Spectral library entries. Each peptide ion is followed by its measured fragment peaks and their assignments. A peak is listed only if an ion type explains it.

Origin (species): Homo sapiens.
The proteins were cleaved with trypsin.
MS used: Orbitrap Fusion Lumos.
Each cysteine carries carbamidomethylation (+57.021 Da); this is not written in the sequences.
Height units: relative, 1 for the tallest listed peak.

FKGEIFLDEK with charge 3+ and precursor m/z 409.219
120.080;1.00 [imm F]|129.102;0.30 [y1-H2O]|130.086;0.11 [y1-NH3]|147.112;0.25 [y1]|158.092;0.03 [b3-H2O++]|187.071;0.03 [internal GE]|229.119;0.06 [internal LD]|258.145;0.26 [y2-H2O]
276.156;0.28 [y2]|300.155;0.04 [internal GEI]|333.191;0.03 [b3]|376.186;0.02 [internal FLD]|391.183;0.22 [y3]|428.249;0.04 [internal KGEI]|434.239;0.03 [a4]|438.230;0.04 [y7-H2O++]
462.236;0.14 [b4]|504.267;0.30 [y4]|547.323;0.05 [a5]|575.318;0.14 [b5]|651.334;0.09 [y5]|722.385;0.03 [b6]
Probability: 0.99

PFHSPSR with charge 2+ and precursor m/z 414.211
110.071;0.82 [imm H]|120.080;0.41 [imm F]|158.092;0.07 [y1-NH3]|175.119;0.45 [y1]|217.133;0.65 [a2]|225.098;0.23 [internal HS]|245.129;0.10 [b2]|283.145;0.34 [y5-H2O++]
285.135;0.25 [internal FH]|292.151;0.61 [y5++]|342.178;0.11 [y3-NH3]|356.681;0.08 [y6-H2O++]|359.204;0.41 [y3]|365.685;0.28 [y6++]|382.190;0.10 [b3]|446.236;1.00 [y4]
565.286;0.15 [y5-H2O]|566.272;0.08 [b5]|583.294;0.92 [y5]|730.362;0.28 [y6]
Probability: 0.99